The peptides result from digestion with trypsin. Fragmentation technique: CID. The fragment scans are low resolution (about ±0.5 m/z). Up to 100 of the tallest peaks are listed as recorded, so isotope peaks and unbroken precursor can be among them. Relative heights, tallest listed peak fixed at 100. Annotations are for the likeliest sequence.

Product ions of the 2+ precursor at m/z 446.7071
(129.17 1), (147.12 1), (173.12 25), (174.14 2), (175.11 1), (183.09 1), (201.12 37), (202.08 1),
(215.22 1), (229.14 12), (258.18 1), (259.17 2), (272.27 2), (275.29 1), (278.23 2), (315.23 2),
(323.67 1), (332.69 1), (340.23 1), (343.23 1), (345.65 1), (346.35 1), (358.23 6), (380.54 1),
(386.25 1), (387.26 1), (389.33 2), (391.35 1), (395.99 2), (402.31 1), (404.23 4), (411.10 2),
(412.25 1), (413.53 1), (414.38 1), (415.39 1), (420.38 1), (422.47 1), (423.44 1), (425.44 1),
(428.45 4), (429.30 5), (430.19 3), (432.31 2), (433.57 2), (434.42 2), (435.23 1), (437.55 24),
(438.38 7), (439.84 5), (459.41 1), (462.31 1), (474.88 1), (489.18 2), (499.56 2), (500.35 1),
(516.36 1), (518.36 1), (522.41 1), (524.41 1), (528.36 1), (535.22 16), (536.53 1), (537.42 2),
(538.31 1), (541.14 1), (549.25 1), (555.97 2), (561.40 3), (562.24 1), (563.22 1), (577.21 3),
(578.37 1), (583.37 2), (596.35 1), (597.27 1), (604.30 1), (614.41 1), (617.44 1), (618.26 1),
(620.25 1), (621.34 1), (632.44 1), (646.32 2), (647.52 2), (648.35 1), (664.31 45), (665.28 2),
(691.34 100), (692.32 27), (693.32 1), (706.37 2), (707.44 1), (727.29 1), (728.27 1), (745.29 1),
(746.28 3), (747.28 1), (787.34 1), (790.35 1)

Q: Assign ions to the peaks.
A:
| m/z | ion |
|---|---|
| 201.12 | a2 |
| 229.14 | b2 |
| 358.23 | b3 |
| 404.23 | y3 |
| 437.55 | p-H2O(2+) |
| 535.22 | y4 |
| 664.31 | y5 |
| 665.28 | y5 iso1 |
| 746.28 | b6 |
| 747.28 | b6 iso1 |

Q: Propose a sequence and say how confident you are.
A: DLEMEQK
Reliability: near certain, 99%
Next best: -

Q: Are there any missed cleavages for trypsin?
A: Zero.

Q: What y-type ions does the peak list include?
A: y3, y4 and y5.

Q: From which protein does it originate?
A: fumarate hydratase (CGI_10019072, K1QCF5), residues 296 to 302 (not unique: other genes encoding it, 3).

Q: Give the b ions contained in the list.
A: b2, b3 and b6.